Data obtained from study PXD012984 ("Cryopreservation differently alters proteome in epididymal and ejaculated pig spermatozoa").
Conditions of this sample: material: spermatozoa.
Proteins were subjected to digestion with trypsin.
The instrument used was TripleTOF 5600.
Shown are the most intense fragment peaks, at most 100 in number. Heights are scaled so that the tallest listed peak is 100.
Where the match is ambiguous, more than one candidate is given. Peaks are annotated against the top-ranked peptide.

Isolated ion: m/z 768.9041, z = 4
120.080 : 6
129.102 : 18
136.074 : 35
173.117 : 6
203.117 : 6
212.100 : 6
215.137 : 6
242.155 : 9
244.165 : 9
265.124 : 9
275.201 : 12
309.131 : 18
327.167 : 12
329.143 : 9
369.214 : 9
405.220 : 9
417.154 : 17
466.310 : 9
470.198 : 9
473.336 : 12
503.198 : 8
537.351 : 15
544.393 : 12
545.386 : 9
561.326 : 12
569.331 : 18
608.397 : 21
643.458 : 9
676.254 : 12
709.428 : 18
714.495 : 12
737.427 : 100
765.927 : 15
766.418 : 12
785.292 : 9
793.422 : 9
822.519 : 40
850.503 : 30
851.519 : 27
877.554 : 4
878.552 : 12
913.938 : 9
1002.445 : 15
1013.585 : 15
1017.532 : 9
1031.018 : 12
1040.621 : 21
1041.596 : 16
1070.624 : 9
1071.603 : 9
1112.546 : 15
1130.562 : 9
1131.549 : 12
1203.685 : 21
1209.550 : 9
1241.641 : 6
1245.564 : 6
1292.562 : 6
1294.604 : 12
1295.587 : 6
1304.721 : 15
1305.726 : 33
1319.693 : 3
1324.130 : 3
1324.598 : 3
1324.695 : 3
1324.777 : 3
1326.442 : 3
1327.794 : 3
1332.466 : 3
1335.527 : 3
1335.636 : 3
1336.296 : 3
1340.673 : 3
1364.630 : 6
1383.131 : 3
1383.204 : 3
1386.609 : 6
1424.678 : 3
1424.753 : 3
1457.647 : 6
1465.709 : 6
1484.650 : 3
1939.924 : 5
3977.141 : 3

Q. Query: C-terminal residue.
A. The residue is lysine (K).

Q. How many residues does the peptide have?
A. 27 residues.

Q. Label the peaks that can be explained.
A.
- 737.427: b7
- 822.519: a8
- 136.074: imm(Y)
- 850.503: b8
- 608.397: b6
- 1040.621: y9
- 1203.685: y10
- 129.102: y1-H2O
- 537.351: b5
- 1013.585: b9
- 1304.721: y11
- 327.167: internal PQT
- 473.336: y4
- 714.495: y7
- 369.214: b7^2
- 466.310: b4
- 643.458: y6
- 877.554: y8

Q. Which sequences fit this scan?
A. LRPVAAEIYGTEENPQTYYYAVAVVKK (99%)

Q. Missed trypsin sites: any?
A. Missed cleavages: 1; C-terminal to K26.

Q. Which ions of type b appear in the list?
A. b4, b5, b6, b7, b8 and b9.

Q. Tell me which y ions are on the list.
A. y4, y6, y7, y8, y9, y10 and y11.